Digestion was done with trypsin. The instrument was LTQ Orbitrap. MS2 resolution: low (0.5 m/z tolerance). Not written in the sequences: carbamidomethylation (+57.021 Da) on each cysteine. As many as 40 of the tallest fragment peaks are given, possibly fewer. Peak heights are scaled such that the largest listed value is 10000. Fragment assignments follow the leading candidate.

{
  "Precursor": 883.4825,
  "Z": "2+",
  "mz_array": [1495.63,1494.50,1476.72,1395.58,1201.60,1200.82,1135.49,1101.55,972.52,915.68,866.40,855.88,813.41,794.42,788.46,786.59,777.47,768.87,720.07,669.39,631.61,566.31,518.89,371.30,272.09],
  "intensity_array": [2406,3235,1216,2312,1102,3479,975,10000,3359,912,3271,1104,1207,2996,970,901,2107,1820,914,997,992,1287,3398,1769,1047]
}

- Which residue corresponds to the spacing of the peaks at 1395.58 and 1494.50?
  Difference 98.92, in line with valine (V) (residue mass 99.07).

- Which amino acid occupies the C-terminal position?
  R (arginine).

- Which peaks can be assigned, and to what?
  272.09: y2+ +PR
371.30: y3+ +V
631.61: y5+ +FI
915.68: y8+ +GNL
972.52: y9+ +G
1101.55: y10+ +E
1200.82: y11+ +V
669.39: y12++ +H
720.07: y13++ +T
566.31: b5+
794.42: b7+ +VE
1135.49: b11+
1395.58: b13+ +FI
1494.50: b14+ +V
1476.72: b14-H2O+
777.47: y14++ or b7-NH3+
1495.63: b14+ 13C

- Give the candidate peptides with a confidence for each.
  VLDTHVEGGNLFIVPR
Match confidence: confident

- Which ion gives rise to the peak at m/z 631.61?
  The peak at m/z 631.61 is y5+: the last 5 residues (FIVPR), charge 1+.

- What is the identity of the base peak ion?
  The signal at m/z 1101.55 is annotated y10+: the last 10 residues (EGGNLFIVPR), charge 1+.

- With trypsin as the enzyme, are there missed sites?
  No, none.

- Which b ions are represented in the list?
  b5, b7, b11, b13 and b14.